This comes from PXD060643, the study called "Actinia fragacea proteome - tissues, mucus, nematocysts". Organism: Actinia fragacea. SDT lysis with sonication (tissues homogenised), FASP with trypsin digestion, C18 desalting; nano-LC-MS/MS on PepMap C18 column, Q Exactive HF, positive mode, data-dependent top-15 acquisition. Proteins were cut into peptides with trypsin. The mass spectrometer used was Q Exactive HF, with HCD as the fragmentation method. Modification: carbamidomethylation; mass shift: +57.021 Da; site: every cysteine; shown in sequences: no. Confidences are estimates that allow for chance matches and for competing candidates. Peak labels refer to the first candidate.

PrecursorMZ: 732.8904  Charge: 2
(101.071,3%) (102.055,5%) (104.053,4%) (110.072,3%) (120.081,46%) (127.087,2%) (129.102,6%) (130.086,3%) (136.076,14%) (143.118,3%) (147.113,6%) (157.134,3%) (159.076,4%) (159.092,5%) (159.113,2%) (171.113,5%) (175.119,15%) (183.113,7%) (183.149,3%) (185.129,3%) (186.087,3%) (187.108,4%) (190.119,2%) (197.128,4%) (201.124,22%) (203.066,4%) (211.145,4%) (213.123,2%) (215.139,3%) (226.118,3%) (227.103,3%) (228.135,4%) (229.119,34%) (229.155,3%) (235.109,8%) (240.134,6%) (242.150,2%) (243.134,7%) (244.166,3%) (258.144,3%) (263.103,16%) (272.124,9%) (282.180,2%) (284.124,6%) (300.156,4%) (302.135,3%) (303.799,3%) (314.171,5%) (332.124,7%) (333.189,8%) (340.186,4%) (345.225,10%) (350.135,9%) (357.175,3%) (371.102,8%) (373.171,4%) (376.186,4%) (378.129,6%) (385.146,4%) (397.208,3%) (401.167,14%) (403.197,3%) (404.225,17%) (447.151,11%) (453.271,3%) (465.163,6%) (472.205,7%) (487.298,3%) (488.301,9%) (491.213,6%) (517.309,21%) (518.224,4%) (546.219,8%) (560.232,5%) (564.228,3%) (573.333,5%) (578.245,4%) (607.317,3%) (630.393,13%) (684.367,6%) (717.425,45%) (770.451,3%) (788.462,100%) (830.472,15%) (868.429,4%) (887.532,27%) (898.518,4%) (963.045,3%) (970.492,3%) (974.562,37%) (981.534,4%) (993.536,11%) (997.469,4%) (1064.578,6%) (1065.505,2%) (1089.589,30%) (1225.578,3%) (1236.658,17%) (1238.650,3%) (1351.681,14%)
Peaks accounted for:
* 175.119 = y(1)+
* 333.189 = y(3)+
* 404.225 = y(4)+
* 517.309 = y(5)+
* 630.393 = y(6)+
* 717.425 = y(7)+
* 788.462 = y(8)+
* 887.532 = y(9)+
* 974.562 = y(10)+
* 1089.589 = y(11)+
* 1236.658 = y(12)+
* 1351.681 = y(13)+
* 229.119 = b(2)+
* 376.186 = b(3)+
* 491.213 = b(4)+
* 578.245 = b(5)+
* 770.451 = y(8)-H2O+
* 560.232 = b(5)-H2O+
* 201.124 = a(2)+
* 143.118 = int(VA-CO)
* 157.134 = int(IA-CO)
* 159.076 = int(AS)
* 159.113 = int(SV-CO)
* 171.113 = int(VA)
* 185.129 = int(IA)
* 187.108 = int(SV)
* 203.066 = int(DS)
* 235.109 = int(DF-CO)
* 240.134 = int(SVA-H2O)
* 258.144 = int(SVA)
* 263.103 = int(DF)
* 284.124 = int(DSV-H2O)
* 302.135 = int(DSV)
* 332.124 = int(FDS-H2O)
* 350.135 = int(FDS)
* 373.171 = int(DSVA)
* 378.129 = int(DFD)
* 465.163 = int(DFDS)
* 120.081 = imm(F)
Peptide candidates:
- IDFDSVASIIASAR (prob. 99%)
Modified residues: none; Chemical formula: C64H105N17O22; Error: +2.9 ppm; Share of listed intensity explained: 65%; Bonds covered: 12 of 13; Residues whose order the peaks leave open: S12-A13